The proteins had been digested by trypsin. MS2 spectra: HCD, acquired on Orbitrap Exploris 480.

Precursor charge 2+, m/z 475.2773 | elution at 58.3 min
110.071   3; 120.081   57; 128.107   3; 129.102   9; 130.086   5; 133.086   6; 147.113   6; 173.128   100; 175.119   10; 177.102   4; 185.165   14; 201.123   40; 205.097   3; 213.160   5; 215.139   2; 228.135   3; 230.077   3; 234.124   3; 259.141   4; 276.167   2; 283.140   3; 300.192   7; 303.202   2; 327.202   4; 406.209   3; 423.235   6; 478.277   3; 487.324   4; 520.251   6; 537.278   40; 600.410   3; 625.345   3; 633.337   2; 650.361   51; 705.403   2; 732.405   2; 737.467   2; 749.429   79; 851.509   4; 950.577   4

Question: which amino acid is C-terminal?
Arginine, R.

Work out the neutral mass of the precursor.
Take the m/z, subtract 1.00728, multiply what remains by 2, and you get 948.540 Da.

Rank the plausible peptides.
SIVINFTR, 99%

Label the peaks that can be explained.
imm F 120.081
a2 173.128
y1 175.119
internal-IV-CO 185.165
b2 201.123
internal-IV 213.160
internal-IN 228.135
y2-NH3 259.141
y2 276.167
b3 300.192
internal-VIN 327.202
y3-NH3 406.209
y3 423.235
y4-NH3 520.251
y4 537.278
y5-NH3 633.337
y5 650.361
y6-NH3 732.405
y6 749.429
Another precursor seems to contribute: FGDGVVNHLALGVK, charge 3, m/z 475.93; its peaks: y1 147.113, b2 205.097, y3 303.202, y5 487.324, y6 600.410, y7 737.467, y8 851.509, y9 950.577